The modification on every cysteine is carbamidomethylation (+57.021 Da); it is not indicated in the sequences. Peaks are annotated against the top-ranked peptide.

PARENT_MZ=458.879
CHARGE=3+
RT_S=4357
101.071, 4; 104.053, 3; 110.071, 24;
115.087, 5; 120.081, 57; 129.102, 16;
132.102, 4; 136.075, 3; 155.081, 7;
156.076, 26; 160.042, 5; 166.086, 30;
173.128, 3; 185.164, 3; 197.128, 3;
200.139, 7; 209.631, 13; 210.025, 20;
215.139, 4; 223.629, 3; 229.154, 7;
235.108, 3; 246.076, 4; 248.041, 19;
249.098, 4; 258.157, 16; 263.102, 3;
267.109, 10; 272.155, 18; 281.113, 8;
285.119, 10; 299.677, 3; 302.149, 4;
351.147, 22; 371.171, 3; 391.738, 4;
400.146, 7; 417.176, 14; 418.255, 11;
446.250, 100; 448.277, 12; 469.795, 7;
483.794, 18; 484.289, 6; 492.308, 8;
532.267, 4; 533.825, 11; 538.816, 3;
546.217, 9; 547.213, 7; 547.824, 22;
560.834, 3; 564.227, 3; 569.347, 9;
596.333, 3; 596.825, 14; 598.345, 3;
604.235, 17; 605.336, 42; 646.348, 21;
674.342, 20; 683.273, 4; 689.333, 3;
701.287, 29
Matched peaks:
156.076  y1 +H
285.119  y2 +E
400.146  y3 +D
547.213  y4 +F
604.235  y5 +G
701.287  y6 +P
351.147  y6++
446.250  b4
223.629  b4++
272.155  b5++ +P
674.342  b6 +M
267.109  y2-H2O
683.273  y6-H2O
418.255  a4
646.348  a6
155.081  int. PG
235.108  int. FD-CO
263.102  int. FD
302.149  int. PGF
417.176  int. PGFD
546.217  int. PGFDE
104.053  imm M
110.071  imm H
120.081  imm F
Match: ARAFPMPGFDEH
Conf.: confident
Modifications: none | Molecular formula: C62H87N17O17S | Matched intensity: 55% | Bond coverage: 8 of 11 | Taxon: Homo sapiens

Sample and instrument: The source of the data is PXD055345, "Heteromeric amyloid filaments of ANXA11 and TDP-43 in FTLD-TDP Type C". Derived from Homo sapiens. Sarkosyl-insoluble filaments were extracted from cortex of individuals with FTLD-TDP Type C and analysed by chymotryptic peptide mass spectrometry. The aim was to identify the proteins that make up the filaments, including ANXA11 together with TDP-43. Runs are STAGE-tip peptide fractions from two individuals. Enzyme used for proteolysis: chymotrypsin. Instrument used: Q Exactive Plus. Fragmentation used: HCD.